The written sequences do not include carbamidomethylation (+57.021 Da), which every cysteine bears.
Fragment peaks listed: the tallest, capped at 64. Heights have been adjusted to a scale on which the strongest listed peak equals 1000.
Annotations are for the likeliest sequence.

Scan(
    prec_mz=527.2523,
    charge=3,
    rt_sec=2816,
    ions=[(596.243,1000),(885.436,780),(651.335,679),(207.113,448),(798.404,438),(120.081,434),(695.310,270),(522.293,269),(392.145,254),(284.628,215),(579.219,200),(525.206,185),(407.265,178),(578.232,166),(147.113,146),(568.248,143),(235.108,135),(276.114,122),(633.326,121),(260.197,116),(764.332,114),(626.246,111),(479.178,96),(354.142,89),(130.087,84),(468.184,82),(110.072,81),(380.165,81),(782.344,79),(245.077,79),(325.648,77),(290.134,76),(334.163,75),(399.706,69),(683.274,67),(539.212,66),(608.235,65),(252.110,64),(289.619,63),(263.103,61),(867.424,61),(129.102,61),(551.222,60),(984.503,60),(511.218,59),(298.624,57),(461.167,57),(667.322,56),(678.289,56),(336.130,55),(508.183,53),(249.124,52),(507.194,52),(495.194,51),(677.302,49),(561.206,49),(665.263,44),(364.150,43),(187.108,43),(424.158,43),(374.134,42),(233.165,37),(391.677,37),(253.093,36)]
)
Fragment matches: y1 = 147.11 | y2 = 260.20 | y3 = 407.27 | y4 = 522.29 | y5 = 651.34 | y6 = 798.40 | y6^2+ = 399.71 | y7 = 885.44 | y8 = 984.50 | b3 = 354.14 | b4 = 468.18 | b5 = 525.21 | b5^2+ = 263.10 | b6 = 596.24 | b6^2+ = 298.62 | b7 = 695.31 | b8 = 782.34 | b8^2+ = 391.68 | y1-H2O = 129.10 | y1-NH3 = 130.09 | y5-H2O = 633.33 | y7-H2O = 867.42 | b3-H2O = 336.13 | b5-H2O = 507.19 | b5-NH3 = 508.18 | b6-H2O = 578.23 | b6-NH3 = 579.22 | b6-H2O^2+ = 289.62 | b7-H2O = 677.30 | b7-NH3 = 678.29 | b8-H2O = 764.33 | a6 = 568.25 | int. VS = 187.11 | int. SF-CO = 207.11 | int. SF = 235.11 | int. ED = 245.08 | int. HN = 252.11 | int. DH = 253.09 | int. SFE = 364.15 | int. FED-H2O = 374.13 | int. HNGA = 380.17 | int. FED = 392.15 | int. DHNG = 424.16 | int. SFED = 479.18 | int. FEDF = 539.21 | imm(H) = 110.07 | imm(F) = 120.08
Ranked matches:
1. TDHNGAVSFEDFIK (99%)
PTMs: none
Formula: C70H102N18O24
Theoretical neutral mass: 1578.7314 Da
Error: +2.3 ppm
Matched intensity: 86%
Bond coverage: 11 of 13
From protein: Kv channel-interacting protein 4 (KCNIP4, Q6PIL6)
Protein's organism: Homo sapiens
Observed mass: 1578.735 Da

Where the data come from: Sample: Homo sapiens. Frag. method: HCD.